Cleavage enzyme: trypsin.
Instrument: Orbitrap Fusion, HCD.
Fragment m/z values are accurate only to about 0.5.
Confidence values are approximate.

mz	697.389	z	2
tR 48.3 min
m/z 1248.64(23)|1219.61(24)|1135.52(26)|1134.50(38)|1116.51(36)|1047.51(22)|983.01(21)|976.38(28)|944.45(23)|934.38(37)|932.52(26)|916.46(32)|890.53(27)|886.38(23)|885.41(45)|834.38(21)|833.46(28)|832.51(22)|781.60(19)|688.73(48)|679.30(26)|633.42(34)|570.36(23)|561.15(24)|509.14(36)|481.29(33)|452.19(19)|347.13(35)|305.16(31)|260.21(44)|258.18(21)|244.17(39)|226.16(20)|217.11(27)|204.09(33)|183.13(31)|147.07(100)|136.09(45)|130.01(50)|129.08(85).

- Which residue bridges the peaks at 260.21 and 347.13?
  Taking the difference yields 86.92, in agreement with serine (S), residue mass 87.03.

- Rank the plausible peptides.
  {"AREFESLTLSLK": "very high"}

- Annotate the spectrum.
  129.08 (y1-H2O), 147.07 (y1), 260.21 (y2), 347.13 (y3), 561.15 (y5), 633.42 (b5), 688.73 (p-H2O^2), 833.46 (b7), 890.53 (y8), 916.46 (b8-H2O), 934.38 (b8), 1047.51 (b9), 1116.51 (b10-H2O), 1134.50 (b10), 1135.52 (b10 iso1), 1219.61 (a11)

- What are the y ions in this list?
  y1, y2, y3, y5 and y8.

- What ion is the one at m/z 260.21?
  The peak at m/z 260.21 comes from y2, that is, the last 2 residues (LK), charge 1+.

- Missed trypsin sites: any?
  After R2; 1 in total.

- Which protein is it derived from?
  DNA mismatch repair protein (msh6.L, Q5FWN5), residues 1302 to 1313; number of other genes with the same peptide: 2.